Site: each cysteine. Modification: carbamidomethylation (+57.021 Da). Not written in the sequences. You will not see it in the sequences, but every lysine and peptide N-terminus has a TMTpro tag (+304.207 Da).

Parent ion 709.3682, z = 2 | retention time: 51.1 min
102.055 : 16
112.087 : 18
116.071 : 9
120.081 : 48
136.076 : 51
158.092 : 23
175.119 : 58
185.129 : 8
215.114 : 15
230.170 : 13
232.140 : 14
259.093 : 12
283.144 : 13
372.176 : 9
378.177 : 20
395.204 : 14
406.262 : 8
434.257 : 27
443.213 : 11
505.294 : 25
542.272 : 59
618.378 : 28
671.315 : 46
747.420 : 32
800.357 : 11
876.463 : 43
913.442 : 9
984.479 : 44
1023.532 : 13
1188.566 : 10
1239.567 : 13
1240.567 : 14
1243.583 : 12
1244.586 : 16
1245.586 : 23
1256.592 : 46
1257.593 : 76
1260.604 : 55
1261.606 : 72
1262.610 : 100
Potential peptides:
1. EALEEFYGR (99%)
Mods: only the fixed ones | Elemental formula: C58[13C]7H97N13[15N]2O20 | Bond coverage: 8 of 8 | Source protein: Diphthine methyl ester synthase (DPH5, Q9H2P9) | Protein's organism: Homo sapiens
Marked peaks: 102.055 (Imm-E), 112.087 (Imm-R-NH3), 120.081 (Imm-F), 136.076 (Imm-Y), 158.092 (y1-NH3+), 175.119 (y1+), 185.129 (int. AL), 215.114 (y2-NH3+), 232.140 (y2+), 259.093 (int. EE), 372.176 (int. LEE), 378.177 (y3-NH3+), 395.204 (y3+), 406.262 (a1+), 434.257 (b1+), 443.213 (int. ALEE), 505.294 (b2+), 542.272 (y4+), 618.378 (b3+), 671.315 (y5+), 747.420 (b4+), 800.357 (y6+), 876.463 (b5+), 913.442 (y7+), 984.479 (y8+), 1023.532 (b6+)

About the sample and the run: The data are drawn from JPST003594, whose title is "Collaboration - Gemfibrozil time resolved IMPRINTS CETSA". The sample analysed here came from Homo sapiens. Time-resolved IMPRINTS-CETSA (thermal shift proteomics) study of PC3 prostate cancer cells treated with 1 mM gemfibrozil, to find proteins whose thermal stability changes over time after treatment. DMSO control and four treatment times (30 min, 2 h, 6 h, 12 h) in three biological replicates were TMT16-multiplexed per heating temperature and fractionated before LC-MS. Sample details: strain: PC3; fraction: 5. The enzyme used for digestion was trypsin. Acquisition: HCD on Q Exactive.